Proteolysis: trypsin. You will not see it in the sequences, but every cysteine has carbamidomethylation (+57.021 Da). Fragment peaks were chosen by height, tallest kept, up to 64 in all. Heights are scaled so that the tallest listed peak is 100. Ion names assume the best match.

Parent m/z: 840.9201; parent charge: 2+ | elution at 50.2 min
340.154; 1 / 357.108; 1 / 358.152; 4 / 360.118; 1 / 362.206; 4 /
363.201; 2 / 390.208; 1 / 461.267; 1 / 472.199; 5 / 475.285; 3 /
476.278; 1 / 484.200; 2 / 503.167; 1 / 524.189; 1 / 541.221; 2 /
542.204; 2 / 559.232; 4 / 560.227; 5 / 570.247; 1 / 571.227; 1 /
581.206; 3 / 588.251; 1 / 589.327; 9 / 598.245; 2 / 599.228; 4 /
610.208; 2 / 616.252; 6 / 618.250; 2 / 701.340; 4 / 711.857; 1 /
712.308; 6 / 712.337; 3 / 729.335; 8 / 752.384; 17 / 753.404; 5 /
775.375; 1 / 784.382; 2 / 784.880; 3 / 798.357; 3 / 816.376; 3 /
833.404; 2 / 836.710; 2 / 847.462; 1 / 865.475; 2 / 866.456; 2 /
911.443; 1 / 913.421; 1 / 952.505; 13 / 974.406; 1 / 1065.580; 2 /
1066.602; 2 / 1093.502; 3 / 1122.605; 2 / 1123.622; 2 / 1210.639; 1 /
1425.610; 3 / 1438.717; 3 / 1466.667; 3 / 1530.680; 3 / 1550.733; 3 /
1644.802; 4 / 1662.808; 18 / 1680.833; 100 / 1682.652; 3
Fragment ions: y4 (362.206) | y5 +L (475.285) | y6 +N (589.327) | y7 +Y (752.384) | y8 +I (865.475) | y9 +S (952.505) | y10 +L (1065.580) | y11 +G (1122.605) | y14 +DNS (1438.717) | y15++ +E (784.382) | b3 +IED (358.152) | b4 +N (472.199) | b5 +S (559.232) | b6 +G (616.252) | b7 +L (729.335) | b8 +S (816.376) | y8-H2O (847.462) | y15-NH3 (1550.733) | y15-H2O++ (775.375) | b3-H2O (340.154) | b5-H2O (541.221) | b5-NH3 (542.204) | b6-H2O (598.245) | b6-NH3 (599.228) | b7-NH3 (712.308) | b8-H2O (798.357) | b9-H2O (911.443) | a7 (701.340) | p (1680.833) | y15++ M+1 (784.880)
Candidate: IEDNSGLSIYNLGTGK, probability 50%; LEDNSGLSIYNLGTGK, probability 50%
Mass alone cannot separate the I and L versions.